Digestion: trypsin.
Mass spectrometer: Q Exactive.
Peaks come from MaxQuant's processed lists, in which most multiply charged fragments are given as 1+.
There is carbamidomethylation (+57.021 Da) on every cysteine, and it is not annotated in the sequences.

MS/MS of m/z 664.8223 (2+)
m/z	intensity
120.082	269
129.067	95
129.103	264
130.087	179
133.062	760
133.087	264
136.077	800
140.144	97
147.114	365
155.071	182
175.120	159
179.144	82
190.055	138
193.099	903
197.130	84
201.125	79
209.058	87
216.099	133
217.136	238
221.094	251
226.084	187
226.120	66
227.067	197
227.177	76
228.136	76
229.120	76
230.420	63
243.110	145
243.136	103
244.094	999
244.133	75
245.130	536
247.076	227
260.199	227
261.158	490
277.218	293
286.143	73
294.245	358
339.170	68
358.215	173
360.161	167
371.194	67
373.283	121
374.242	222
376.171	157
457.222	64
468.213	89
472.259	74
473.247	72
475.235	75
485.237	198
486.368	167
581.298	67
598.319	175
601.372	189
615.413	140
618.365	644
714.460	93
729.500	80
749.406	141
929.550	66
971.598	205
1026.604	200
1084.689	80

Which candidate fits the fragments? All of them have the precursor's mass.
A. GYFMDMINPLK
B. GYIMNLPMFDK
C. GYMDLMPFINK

Answer: C

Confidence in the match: 99%
Ions assigned: immonium F (120.082) | y1-H2O (129.103) | y1-NH3 (130.087) | immonium Y (136.077) | y1 (147.114) | a2 (193.099) | b2 (221.094) | y2-NH3 (244.133) | y2 (261.158) | internal PFI (358.215) | internal MDL (360.161) | y3 (374.242) | internal MPF (376.171) | internal PFIN (472.259) | y5 (618.365) | y6 (749.406)